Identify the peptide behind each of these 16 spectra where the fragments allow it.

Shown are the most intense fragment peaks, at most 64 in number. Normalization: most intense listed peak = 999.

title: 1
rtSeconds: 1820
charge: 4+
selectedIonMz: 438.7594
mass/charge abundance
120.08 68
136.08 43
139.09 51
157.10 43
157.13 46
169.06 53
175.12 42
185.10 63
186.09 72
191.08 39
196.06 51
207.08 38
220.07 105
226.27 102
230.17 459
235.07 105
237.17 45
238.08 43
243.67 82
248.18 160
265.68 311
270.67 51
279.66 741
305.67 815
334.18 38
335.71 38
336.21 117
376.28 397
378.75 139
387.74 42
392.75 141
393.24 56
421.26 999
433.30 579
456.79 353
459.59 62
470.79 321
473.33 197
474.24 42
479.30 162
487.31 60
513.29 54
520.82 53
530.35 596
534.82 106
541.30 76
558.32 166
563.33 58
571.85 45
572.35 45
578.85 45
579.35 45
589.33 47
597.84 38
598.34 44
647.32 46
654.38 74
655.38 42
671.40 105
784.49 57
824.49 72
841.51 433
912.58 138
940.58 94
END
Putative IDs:
#1 (+229.16)-RGDIIGVQGN(-17.03)PGK(+229.16) | 75%
Neutral mass: 1751.008 Da
Assigned peaks: 421.26 b(6)^2+; 305.67 y(4)-NH3^2+; 279.66 b(3)^2+; 530.35 y(3); 433.30 y(2); 230.17 cleaved tag; 841.51 b(6); 376.28 y(1); 470.79 b(7)^2+; 265.68 y(3)^2+; 558.32 b(3); 392.75 b(5)^2+; 912.58 a(7); 336.21 b(4)^2+; 534.82 b(8)^2+; 671.40 b(4); 940.58 b(7); 541.30 b(3)-NH3; 654.38 b(4)-NH3; 186.09 int(QG); 824.49 b(6)-NH3; 563.33 b(9)^2+; 784.49 b(5); 157.10 int(GV); 334.18 y(5)-NH3^2+

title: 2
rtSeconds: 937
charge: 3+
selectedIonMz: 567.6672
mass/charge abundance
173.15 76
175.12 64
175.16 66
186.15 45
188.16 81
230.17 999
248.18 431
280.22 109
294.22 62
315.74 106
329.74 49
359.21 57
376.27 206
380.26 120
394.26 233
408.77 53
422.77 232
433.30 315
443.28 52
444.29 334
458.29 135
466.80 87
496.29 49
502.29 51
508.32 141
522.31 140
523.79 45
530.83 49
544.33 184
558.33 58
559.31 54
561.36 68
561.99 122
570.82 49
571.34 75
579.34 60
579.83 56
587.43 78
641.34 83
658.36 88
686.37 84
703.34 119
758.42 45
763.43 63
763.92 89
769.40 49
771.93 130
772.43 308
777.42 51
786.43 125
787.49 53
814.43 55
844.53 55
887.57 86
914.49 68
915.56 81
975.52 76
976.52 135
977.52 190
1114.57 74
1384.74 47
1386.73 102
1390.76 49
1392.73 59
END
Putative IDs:
#1 (+229.16)-K(+229.16)AEGAQN(-17.03)QGK(+229.16) | 70%
Neutral mass: 1699.980 Da
Assigned peaks: 230.17 cleaved tag; 433.30 y(2); 394.26 b(3)^2+; 422.77 b(4)^2+; 376.27 y(1); 544.33 y(3)-NH3; 522.31 b(6)^2+; 458.29 b(5)^2+; 786.43 y(5); 561.99 precursor-NH3^3+; 887.57 a(5); 641.34 y(4)-NH3; 915.56 b(5); 587.43 b(1); 1114.57 y(9); 561.36 y(3); 914.49 y(7); 294.22 b(1)^2+; 844.53 b(4); 769.40 y(5)-NH3; 570.82 b(7)^2+; 329.74 b(2)^2+

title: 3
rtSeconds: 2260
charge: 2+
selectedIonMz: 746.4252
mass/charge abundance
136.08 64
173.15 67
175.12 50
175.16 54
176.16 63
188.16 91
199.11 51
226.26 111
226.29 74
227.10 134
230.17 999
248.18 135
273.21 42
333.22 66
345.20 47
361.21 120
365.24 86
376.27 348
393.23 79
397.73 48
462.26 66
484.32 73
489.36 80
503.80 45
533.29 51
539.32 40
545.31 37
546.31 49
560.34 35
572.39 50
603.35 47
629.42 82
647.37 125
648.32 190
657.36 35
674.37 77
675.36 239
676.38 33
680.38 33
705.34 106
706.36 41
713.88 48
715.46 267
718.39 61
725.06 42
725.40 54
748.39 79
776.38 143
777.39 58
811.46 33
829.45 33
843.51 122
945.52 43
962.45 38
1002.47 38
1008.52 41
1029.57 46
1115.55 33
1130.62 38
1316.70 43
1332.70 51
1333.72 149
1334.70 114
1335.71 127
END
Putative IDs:
#1 (+229.16)-MTADGAPELK(+229.16) as its M+1 isotope | 90%
Mods: a TMT 6/10/11-plex tag on the N-terminus and a TMT 6/10/11-plex tag on K10 | Neutral mass: 1490.836 Da (M+1 peak)
Assigned peaks: 230.17 cleaved tag; 376.27 y(1); 715.46 y(4); 648.32 b(4); 776.38 b(6); 843.51 y(6); 361.21 b(1); 705.34 b(5); 489.36 y(2); 462.26 b(2); 333.22 a(1); 533.29 b(3); 1029.57 y(8); 1130.62 y(9); 1002.47 b(8); 1115.55 b(9)

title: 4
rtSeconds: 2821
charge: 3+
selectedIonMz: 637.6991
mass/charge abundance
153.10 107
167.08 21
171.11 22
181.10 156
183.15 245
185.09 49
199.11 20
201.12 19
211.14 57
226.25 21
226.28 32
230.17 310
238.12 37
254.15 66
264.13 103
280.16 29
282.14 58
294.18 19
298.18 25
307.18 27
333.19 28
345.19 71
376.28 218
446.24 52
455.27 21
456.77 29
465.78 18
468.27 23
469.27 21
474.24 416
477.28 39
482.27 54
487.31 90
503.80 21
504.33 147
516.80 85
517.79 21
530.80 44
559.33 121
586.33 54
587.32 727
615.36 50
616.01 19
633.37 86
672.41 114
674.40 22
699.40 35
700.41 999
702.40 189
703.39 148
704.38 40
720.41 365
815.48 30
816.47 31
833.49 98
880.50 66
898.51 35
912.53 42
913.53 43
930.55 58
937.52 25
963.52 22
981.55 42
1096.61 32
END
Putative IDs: not identified
Neutral mass: 1910.075 Da

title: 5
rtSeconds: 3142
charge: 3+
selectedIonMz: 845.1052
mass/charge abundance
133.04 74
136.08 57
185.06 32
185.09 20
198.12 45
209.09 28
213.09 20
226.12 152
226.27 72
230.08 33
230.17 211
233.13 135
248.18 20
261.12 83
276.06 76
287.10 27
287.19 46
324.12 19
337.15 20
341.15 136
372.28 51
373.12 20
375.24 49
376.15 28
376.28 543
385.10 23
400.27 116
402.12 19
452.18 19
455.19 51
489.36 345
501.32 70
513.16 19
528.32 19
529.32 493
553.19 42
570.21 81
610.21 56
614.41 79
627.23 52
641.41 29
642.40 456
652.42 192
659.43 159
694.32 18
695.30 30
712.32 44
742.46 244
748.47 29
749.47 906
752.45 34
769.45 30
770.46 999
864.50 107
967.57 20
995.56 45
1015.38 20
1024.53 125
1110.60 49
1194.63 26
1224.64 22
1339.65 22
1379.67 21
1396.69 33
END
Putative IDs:
#1 (+229.16)-GLELQPQDNN(+0.98)GLC(+57.02)DPYIK(+229.16) | 95%
Mods: a TMT 6/10/11-plex tag on the N-terminus, deamidation on N10, carbamidomethylation on C13 and a TMT 6/10/11-plex tag on K18 | Precursor mass error: +0.1 ppm | Neutral mass: 2532.294 Da
Assigned peaks: 770.46 b(5); 749.47 y(4); 376.28 y(1); 529.32 b(3); 642.40 b(4); 489.36 y(2); 742.46 a(5); 230.17 cleaved tag; 652.42 y(3); 226.12 int(QP); 341.15 int(PQD); 233.13 int(PY-CO); 1024.53 y(6); 400.27 b(2); 864.50 y(5); 261.12 int(PY); 570.21 int(PQDNN(+0.98)); 614.41 a(4); 276.06 int(C(+57.02)D); 133.04 imm. C(cam); 501.32 a(3); 136.08 imm. Y; 627.23 int(PQDNN(+0.98)G); 455.19 int(PQDN); 372.28 a(2); 375.24 y(4)^2+; 1110.60 b(8); 287.19 b(1); 995.56 b(7); 198.12 int(QP-CO); 752.45 b(5)-H2O; 1396.69 b(11); 230.08 int(DN); 376.15 int(DPY); 287.10 int(NN(+0.98)G); 1194.63 y(8); 1224.64 b(9); 1379.67 b(11)-NH3; 967.57 a(7); 185.09 int(DP-CO); 213.09 int(DP); 373.12 int(C(+57.02)DP); 402.12 int(DNN(+0.98)G)

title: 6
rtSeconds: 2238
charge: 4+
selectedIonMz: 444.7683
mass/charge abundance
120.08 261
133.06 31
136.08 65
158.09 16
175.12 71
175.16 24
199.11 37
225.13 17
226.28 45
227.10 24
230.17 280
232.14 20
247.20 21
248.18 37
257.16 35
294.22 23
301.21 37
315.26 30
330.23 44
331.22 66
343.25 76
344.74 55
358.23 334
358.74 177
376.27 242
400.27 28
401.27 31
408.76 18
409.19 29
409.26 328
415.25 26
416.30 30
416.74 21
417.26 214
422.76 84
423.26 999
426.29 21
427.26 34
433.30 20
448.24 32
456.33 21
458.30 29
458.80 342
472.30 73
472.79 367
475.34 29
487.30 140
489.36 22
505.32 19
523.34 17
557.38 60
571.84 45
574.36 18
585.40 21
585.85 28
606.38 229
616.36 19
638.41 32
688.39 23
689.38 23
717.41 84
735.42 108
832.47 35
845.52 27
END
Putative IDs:
#1 (+229.16)-K(+229.16)EEVPEFT(-18.01)K(+229.16) | 85%
Mods: a TMT 6/10/11-plex tag on the N-terminus, a TMT 6/10/11-plex tag on K1, dehydration on T8 and a TMT 6/10/11-plex tag on K9 | Precursor mass error: +0.2 ppm | Neutral mass: 1775.044 Da
Assigned peaks: 423.26 b(3)^2+; 472.79 b(4)^2+; 230.17 cleaved tag; 120.08 imm. F; 376.27 y(1); 606.38 y(3); 358.74 b(2)^2+; 735.42 y(4); 717.41 y(4)-H2O; 199.11 int(PE-CO); 832.47 y(5); 845.52 b(3); 227.10 int(PE); 294.22 b(1)^2+; 416.74 y(5)^2+

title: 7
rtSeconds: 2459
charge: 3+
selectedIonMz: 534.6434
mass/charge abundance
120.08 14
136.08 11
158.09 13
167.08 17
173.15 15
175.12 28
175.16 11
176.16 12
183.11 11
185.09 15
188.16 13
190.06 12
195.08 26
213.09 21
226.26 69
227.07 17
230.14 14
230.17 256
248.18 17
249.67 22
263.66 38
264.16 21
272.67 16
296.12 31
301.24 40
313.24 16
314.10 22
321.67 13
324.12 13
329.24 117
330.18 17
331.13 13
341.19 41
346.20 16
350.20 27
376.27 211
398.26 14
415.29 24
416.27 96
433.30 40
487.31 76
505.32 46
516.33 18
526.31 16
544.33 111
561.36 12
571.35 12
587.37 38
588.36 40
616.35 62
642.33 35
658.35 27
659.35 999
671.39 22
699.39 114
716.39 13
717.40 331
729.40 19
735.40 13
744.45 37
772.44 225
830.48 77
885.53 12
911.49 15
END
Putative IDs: none found
Neutral mass: 1600.908 Da

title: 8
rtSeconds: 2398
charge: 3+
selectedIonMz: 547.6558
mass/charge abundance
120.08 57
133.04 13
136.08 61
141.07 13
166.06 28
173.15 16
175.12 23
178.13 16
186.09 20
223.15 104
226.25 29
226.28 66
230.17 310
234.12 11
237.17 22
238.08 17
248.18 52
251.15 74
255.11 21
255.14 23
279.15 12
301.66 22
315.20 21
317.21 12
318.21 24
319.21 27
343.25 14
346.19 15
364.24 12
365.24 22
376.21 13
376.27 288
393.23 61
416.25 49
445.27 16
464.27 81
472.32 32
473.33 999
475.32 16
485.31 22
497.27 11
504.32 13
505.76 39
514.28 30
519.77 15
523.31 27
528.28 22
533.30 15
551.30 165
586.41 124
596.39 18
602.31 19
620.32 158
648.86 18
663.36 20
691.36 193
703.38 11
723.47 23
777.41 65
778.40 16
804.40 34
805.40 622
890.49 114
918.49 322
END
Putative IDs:
#1 (+229.16)-YASS(-18.01)ANLHLPK(+229.16) | 80%
#2 (+229.16)-YAS(-18.01)SANLHLPK(+229.16) | 5%
Positional isomers that this scan does not fully resolve.
Neutral mass: 1639.946 Da
Assigned peaks (best match): 473.33 y(2); 805.40 b(6); 918.49 b(7); 230.17 cleaved tag; 376.27 y(1); 691.36 b(5); 551.30 b(3); 620.32 b(4); 586.41 y(3); 890.49 a(7); 223.15 int(LH-CO); 464.27 b(2); 251.15 int(LH); 777.41 a(6); 136.08 imm. Y; 393.23 b(1); 523.31 a(3); 723.47 y(4); 237.17 y(2)^2+; 528.28 b(8)^2+; 365.24 a(1); 255.11 int(S(-18.01)AN); 186.09 int(AN); 602.31 b(4)-H2O; 519.77 b(8)-NH3^2+; 141.07 int(S(-18.01)A)

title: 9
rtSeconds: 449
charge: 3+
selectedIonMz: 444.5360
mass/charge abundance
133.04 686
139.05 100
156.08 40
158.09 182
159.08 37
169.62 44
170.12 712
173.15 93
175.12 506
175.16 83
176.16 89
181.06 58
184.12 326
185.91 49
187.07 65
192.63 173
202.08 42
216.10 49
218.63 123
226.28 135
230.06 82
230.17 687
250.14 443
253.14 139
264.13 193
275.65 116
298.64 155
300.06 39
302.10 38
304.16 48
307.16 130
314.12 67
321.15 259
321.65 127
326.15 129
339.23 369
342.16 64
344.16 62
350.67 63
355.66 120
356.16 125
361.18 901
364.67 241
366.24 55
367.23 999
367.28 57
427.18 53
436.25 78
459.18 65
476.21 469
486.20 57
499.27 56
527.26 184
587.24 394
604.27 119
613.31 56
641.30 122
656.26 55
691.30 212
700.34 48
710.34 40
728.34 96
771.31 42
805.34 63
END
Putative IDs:
#1 (+229.16)-HC(+57.02)NSQN(+0.98)GER | 99%
Mods: a TMT 6/10/11-plex tag on the N-terminus, carbamidomethylation on C2 and deamidation on N6 | Precursor mass error: -1.9 ppm | Neutral mass: 1330.586 Da
Assigned peaks: 367.23 b(1); 361.18 y(3); 230.17 cleaved tag; 133.04 imm. C(cam); 175.12 y(1); 476.21 y(4); 587.24 y(5)-NH3; 339.23 a(1); 184.12 b(1)^2+; 321.15 b(3)^2+; 364.67 b(4)^2+; 691.30 y(6); 264.13 b(2)^2+; 527.26 b(2); 158.09 y(1)-NH3; 356.16 b(4)-NH3^2+; 641.30 b(3); 355.66 b(4)-H2O^2+; 604.27 y(5); 728.34 b(4); 187.07 int(GE); 459.18 y(4)-NH3; 805.34 y(7); 344.16 y(3)-NH3; 499.27 a(2); 613.31 a(3); 216.10 int(SQ); 304.16 y(2); 700.34 a(4); 202.08 int(NS); 302.10 int(N(+0.98)GE); 159.08 int(GE-CO)

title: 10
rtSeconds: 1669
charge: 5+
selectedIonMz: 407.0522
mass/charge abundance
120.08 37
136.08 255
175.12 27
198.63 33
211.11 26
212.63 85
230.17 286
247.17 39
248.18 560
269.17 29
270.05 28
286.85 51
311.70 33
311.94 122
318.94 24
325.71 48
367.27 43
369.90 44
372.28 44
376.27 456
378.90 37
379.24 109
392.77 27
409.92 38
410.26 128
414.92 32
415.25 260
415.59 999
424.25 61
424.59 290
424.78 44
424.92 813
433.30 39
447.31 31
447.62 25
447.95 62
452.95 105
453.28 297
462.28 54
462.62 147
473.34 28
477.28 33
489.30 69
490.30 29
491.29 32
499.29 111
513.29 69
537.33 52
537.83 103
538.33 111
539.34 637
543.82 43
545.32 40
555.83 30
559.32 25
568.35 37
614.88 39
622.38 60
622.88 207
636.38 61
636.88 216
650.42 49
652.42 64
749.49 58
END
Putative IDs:
#1 (+229.16)-H(+57.02)LLVHAPEDK(+229.16)K(+229.16) | 40%
Neutral mass: 2030.225 Da
Assigned peaks: 376.27 y(1); 230.17 cleaved tag; 538.33 y(5)^2+ M+1; 537.83 y(5)^2+; 212.63 b(1)^2+; 489.30 y(4)^2+; 424.25 b(1); 749.49 b(4); 537.33 b(2); 650.42 b(3); 325.71 b(3)^2+; 424.78 y(3)^2+; 367.27 y(2)^2+; 269.17 b(2)^2+

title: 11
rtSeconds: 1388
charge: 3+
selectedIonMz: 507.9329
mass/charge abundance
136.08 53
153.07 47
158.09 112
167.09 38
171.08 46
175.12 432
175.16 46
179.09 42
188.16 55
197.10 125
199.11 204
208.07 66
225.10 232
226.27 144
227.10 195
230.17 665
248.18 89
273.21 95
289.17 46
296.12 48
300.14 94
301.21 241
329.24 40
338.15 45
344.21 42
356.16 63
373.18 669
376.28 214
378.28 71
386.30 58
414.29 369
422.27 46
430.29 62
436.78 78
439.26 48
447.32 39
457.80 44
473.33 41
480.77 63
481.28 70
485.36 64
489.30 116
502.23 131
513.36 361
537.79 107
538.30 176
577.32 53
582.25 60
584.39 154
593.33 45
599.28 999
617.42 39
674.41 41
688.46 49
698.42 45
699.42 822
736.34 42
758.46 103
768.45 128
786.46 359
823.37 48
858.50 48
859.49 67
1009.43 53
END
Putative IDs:
#1 (+229.16)-ALVADSHPES(-18.01)ER | 65%
#2 (+229.16)-ALVADSHPESE(-18.01)R | 25%
Positional isomers that this scan does not fully resolve.
Neutral mass: 1520.777 Da
Assigned peaks (best match): 599.28 y(5); 699.42 b(5); 373.18 y(3); 230.17 cleaved tag; 175.12 y(1); 414.29 b(2); 513.36 b(3); 786.46 b(6); 301.21 b(1); 225.10 int(SH); 199.11 int(PE-CO); 227.10 int(PE); 584.39 b(4); 502.23 y(4); 768.45 b(6)-H2O; 197.10 int(SH-CO); 158.09 y(1)-NH3; 758.46 a(6); 273.21 a(1); 300.14 y(5)^2+; 485.36 a(3); 356.16 y(3)-NH3; 582.25 y(5)-NH3; 386.30 a(2); 1009.43 y(9); 823.37 y(7); 296.12 int(PES(-18.01)); 736.34 y(6)

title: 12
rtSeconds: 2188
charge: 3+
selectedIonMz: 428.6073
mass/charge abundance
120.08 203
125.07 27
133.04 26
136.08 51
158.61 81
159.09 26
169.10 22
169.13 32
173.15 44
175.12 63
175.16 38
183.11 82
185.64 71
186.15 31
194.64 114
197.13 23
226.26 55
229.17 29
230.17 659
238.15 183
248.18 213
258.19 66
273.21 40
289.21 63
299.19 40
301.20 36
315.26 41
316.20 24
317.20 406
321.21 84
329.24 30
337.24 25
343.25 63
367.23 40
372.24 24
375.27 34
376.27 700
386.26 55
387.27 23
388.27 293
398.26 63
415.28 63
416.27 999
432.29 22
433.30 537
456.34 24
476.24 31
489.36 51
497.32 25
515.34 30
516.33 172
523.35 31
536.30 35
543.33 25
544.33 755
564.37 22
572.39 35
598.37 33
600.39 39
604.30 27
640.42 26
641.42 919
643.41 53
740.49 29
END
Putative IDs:
#1 (+229.16)-TVNVS(-18.01)VPK(+229.16) | 80%
Neutral mass: 1282.800 Da
Assigned peaks: 641.42 y(4); 544.33 b(3); 376.27 y(1); 230.17 cleaved tag; 516.33 a(3); 321.21 y(4)^2+; 740.49 y(5)

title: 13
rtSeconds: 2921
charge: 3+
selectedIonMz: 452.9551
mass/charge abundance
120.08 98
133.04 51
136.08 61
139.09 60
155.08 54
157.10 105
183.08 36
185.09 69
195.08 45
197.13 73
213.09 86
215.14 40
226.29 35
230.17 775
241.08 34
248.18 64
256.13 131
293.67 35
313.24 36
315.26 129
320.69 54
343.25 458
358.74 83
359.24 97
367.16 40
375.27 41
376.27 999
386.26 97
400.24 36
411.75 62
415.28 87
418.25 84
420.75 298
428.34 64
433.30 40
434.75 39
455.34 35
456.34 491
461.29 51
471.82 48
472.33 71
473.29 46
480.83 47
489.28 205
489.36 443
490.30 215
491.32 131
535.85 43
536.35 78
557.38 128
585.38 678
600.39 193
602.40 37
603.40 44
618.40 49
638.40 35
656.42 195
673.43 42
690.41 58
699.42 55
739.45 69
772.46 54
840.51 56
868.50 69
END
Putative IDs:
#1 (+229.16)-LLEAT(-18.01)ELK(+229.16) | 85%
Mods: a TMT 6/10/11-plex tag on the N-terminus, dehydration on T5 and a TMT 6/10/11-plex tag on K8 | Precursor mass error: +0.3 ppm | Neutral mass: 1355.843 Da
Assigned peaks: 376.27 y(1); 230.17 cleaved tag; 585.38 b(3); 456.34 b(2); 343.25 b(1); 489.36 y(2); 656.42 b(4); 600.39 y(3)-H2O; 315.26 a(1); 557.38 a(3); 213.09 int(T(-18.01)E); 472.33 y(2)-NH3; 739.45 b(5); 868.50 b(6); 185.09 int(T(-18.01)E-CO); 428.34 a(2); 840.51 a(6); 155.08 int(AT(-18.01)); 618.40 y(3); 195.08 int(T(-18.01)E-H2O); 638.40 b(4)-H2O

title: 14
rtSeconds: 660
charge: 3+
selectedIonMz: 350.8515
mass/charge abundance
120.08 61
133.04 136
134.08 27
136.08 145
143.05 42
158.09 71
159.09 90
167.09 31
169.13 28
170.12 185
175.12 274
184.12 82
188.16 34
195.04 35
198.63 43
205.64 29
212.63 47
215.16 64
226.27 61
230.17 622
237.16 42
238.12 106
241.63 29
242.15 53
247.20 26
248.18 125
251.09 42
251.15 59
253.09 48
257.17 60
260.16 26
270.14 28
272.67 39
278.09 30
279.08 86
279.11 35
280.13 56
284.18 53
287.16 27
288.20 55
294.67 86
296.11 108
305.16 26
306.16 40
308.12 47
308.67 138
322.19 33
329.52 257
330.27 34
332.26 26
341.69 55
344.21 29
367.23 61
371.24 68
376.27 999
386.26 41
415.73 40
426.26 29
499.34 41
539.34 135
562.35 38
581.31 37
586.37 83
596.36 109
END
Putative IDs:
#1 (+229.16)-HDGSTFR as its M+2 isotope | 40%
Neutral mass: 1049.533 Da (M+2 peak)
Assigned peaks: 230.17 cleaved tag; 175.12 y(1); 184.12 b(1)^2+; 158.09 y(1)-NH3; 120.08 imm. F; 367.23 b(1); 322.19 y(2); 241.63 b(2)^2+; 270.14 b(3)^2+; 305.16 y(2)-NH3

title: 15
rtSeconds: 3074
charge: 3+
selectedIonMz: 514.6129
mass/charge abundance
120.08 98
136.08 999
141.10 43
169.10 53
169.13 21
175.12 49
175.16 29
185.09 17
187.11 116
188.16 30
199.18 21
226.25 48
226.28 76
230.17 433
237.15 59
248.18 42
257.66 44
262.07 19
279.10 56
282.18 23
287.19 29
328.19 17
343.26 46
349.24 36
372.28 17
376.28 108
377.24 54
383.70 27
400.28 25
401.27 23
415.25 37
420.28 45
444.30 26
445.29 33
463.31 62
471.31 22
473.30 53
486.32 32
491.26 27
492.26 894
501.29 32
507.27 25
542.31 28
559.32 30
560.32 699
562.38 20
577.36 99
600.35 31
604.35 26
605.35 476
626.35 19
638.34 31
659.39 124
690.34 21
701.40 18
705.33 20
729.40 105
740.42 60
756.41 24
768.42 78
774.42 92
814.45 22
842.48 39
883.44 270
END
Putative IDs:
#1 (+229.16)-FDLYDVD(-18.01)SK(+229.16) | 85%
Mods: a TMT 6/10/11-plex tag on the N-terminus, dehydration on D7 and a TMT 6/10/11-plex tag on K9 | Precursor mass error: -0.7 ppm | Neutral mass: 1540.817 Da
Assigned peaks: 136.08 imm. Y; 492.26 b(2); 560.32 y(3); 605.35 b(3); 230.17 cleaved tag; 883.44 b(5); 659.39 y(4); 376.28 y(1); 577.36 a(3); 120.08 imm. F; 774.42 y(5); 768.42 b(4); 463.31 y(2); 740.42 a(4); 279.10 int(YD); 377.24 b(1); 349.24 a(1); 445.29 y(2)-H2O; 542.31 y(3)-H2O; 756.41 y(5)-H2O

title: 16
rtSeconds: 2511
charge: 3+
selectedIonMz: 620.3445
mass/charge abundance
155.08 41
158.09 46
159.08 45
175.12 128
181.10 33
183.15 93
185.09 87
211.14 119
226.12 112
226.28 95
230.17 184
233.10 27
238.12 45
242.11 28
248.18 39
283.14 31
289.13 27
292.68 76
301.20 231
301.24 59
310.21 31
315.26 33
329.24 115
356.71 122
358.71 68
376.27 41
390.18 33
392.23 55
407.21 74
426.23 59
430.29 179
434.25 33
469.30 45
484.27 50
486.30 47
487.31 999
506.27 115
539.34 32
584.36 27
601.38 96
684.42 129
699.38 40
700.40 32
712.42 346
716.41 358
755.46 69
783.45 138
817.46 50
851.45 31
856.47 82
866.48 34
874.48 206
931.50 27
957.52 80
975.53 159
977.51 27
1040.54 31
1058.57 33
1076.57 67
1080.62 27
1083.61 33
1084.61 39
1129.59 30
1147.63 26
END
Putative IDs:
#1 (+229.16)-VTGPQATTGTPLVTMR | 99%
Mods: a TMT 6/10/11-plex tag on the N-terminus | Precursor mass error: -3.7 ppm | Neutral mass: 1858.012 Da
Assigned peaks: 487.31 b(3); 716.41 y(6); 712.42 b(5); 874.48 y(8); 230.17 cleaved tag; 430.29 b(2); 975.53 y(9); 783.45 b(6); 684.42 a(5); 175.12 y(1); 211.14 int(PL); 329.24 b(1); 506.27 y(4); 226.12 int(PQ); 183.15 int(PL-CO); 856.47 y(8)-H2O; 957.52 y(9)-H2O; 407.21 y(3); 755.46 a(6); 358.71 y(6)^2+; 1076.57 y(10); 301.24 a(1); 817.46 y(7); 158.09 y(1)-NH3; 159.08 int(TG); 469.30 b(3)-H2O; 155.08 int(GP); 699.38 y(6)-NH3; 866.48 b(7)-H2O; 390.18 y(3)-NH3; 283.14 int(GPQ); 310.21 int(PLV); 1129.59 y(11)-H2O; 233.10 int(TM); 289.13 y(2)-NH3; 584.36 b(4)

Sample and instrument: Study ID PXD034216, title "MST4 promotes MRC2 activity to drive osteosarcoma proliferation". organism=Homo sapiens. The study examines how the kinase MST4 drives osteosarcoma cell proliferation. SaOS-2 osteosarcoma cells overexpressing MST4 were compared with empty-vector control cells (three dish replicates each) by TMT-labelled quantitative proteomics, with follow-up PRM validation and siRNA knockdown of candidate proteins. Experimental condition: strain: SaOS-2; material: osteosarcoma cells; tmt mix: MST4 overexpression and empty vector control, three replicates each. Proteolysis: trypsin. Instrument: Orbitrap Fusion (fragmentation by HCD).